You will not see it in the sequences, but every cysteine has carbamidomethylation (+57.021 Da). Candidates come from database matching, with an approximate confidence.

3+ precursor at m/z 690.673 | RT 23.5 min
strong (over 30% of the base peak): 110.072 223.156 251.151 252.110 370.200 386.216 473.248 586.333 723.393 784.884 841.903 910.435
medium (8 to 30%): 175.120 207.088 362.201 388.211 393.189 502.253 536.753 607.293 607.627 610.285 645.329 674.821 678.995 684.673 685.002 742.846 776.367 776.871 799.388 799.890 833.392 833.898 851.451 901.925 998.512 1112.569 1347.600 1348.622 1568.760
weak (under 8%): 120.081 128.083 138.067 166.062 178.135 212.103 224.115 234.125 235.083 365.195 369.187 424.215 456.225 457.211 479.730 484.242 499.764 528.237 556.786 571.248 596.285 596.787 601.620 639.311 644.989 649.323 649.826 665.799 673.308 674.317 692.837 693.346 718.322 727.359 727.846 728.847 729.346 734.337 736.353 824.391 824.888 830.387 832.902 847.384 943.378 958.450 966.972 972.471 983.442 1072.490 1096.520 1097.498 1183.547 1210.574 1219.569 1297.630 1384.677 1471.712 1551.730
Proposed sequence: HLHNPSSGQNFQHLSPNR
Reliability: very strong
PTMs: none
Intensity explained: 88%
Backbone bonds with an ion: 16 of 17
From protein: Ankyrin repeat domain-containing protein 55 (ANKRD55, Q3KP44)
Location: 537-554
Species: Homo sapiens
Precursor neutral mass: 2068.997 Da
Order not shown by the fragments: P16-N17
Labelled peaks: 110.07 (H immonium), 120.08 (F immonium), 175.12 (y(1)), 212.10 (NP internal), 223.16 (a(2)), 224.12 (HN-CO internal), 251.15 (b(2)), 252.11 (HN internal), 362.20 (y(6)(2+)), 365.20 (LHN internal), 369.19 (y(3)-NH3), 370.20 (b(3)-H2O), 386.22 (y(3)), 388.21 (b(3)), 456.23 (y(4)-NH3), 473.25 (y(4)), 479.73 (b(9)(2+)), 484.24 (b(4)-H2O), 499.76 (y(8)(2+)), 502.25 (b(4)), 528.24 (b(10)-NH3(2+)), 536.75 (b(10)(2+)), 556.79 (y(9)(2+)), 571.25 (PSSGQN internal), 586.33 (y(5)), 607.29 (y(16)(3+)), 607.63 (y(16)(3+)+i), 610.29 (b(11)(2+)), 644.99 (y(17)(3+)), 645.33 (y(17)(3+)+i), 649.32 (y(11)(2+)), 649.83 (y(11)(2+)+i), 665.80 (b(12)-NH3(2+)), 674.32 (b(12)(2+)), 674.82 (b(12)(2+)+i), 684.67 (precursor-H2O(3+)), 685.00 (precursor-NH3(3+)), 692.84 (y(12)(2+)), 723.39 (y(6)), 727.36 (y(13)-H2O(2+)), 727.85 (y(13)-NH3(2+)), 734.34 (b(13)-NH3(2+)), 736.35 (y(13)(2+)), 742.85 (b(13)(2+)), 776.37 (y(14)-NH3(2+)), 776.87 (y(14)-NH3(2+)+i), 784.88 (y(14)(2+)), 799.39 (b(14)(2+)), 799.89 (b(14)(2+)+i), 830.39 (b(8)), 832.90 (y(15)-H2O(2+)), 833.39 (y(15)-NH3(2+)), 833.90 (b(15)-H2O(2+)), 841.90 (y(15)(2+)), 851.45 (y(7)), 901.93 (y(16)-NH3(2+)), 910.44 (y(16)(2+)), 958.45 (b(9)), 966.97 (y(17)(2+)), 998.51 (y(8)), 1072.49 (b(10)), 1112.57 (y(9)), 1219.57 (b(11)), 1297.63 (y(11)), 1384.68 (y(12)), 1471.71 (y(13)), 1551.73 (y(14)-NH3), 1568.76 (y(14))

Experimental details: The material is from Homo sapiens. The sample was digested using trypsin. Precursor fragmentation: HCD.